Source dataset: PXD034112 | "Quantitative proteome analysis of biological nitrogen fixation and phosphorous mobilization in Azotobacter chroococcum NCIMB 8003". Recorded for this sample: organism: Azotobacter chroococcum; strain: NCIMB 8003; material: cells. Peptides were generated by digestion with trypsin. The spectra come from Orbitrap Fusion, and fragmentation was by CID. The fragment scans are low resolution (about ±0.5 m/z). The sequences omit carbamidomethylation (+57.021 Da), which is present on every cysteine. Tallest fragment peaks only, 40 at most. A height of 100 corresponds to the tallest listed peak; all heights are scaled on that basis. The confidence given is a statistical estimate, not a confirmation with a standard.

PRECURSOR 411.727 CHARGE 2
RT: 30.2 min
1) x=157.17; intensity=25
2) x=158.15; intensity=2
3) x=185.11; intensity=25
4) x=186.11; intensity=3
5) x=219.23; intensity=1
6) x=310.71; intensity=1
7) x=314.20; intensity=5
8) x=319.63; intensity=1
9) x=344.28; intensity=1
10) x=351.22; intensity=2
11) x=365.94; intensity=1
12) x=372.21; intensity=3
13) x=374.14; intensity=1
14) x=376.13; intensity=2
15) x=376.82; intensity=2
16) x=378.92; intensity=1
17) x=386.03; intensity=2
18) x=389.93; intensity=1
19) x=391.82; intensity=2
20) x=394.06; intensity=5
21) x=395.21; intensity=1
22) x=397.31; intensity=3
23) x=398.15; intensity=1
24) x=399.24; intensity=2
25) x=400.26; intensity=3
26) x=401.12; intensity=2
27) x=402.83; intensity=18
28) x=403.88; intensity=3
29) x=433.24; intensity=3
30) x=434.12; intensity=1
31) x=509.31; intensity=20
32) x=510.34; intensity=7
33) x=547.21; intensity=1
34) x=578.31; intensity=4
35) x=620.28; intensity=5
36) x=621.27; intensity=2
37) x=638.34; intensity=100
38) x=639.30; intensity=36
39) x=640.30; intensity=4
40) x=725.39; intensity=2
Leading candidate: AIEGTGFK, 99%
Modified residues: none
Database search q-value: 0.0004
Neutral mass: 821.439 Da
Order not shown by the fragments: G4-T5, G6-K8
Peaks accounted for: [(351.22, "y3"), (509.31, "y5"), (638.34, "y6"), (376.13, "y7++"), (185.11, "b2"), (314.20, "b3"), (620.28, "y6-H2O"), (157.17, "a2"), (402.83, "precursor-H2O++"), (510.34, "y5 iso1"), (639.30, "y6 iso1")]